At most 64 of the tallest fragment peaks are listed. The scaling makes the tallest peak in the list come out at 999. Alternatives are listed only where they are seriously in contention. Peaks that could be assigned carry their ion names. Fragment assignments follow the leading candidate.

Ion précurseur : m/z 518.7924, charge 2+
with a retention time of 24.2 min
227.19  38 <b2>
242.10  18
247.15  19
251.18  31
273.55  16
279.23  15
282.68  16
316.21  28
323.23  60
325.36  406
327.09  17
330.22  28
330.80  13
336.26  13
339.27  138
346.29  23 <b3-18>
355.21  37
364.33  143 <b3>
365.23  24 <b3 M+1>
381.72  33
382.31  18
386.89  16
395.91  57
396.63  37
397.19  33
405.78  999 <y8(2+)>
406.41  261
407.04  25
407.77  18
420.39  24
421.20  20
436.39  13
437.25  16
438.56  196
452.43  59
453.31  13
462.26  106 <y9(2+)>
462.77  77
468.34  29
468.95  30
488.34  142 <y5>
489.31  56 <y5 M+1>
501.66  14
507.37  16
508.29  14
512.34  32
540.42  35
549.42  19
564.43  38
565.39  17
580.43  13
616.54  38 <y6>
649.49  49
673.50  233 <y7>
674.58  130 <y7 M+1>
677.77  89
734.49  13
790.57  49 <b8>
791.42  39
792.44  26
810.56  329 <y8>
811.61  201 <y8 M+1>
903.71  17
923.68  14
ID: IIHGKPSGID
Chance of being right: 99%
Modified residues: none
Intensity explained: 52%
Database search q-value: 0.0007
Precursor neutral mass: 1035.570 Da
Peptide ends: one end was not made by the enzyme

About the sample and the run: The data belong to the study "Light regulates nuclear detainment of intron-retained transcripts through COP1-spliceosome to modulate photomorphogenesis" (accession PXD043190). Organism of origin: Arabidopsis thaliana. Sample details: genotype: DCS4 overexpression (Flag tag); treatment: immunoprecipitation bait DCS4 (Flag tag). The proteins had been digested by trypsin. Run on Orbitrap Fusion, fragmented with HCD. MS2 resolution: low (0.5 m/z tolerance).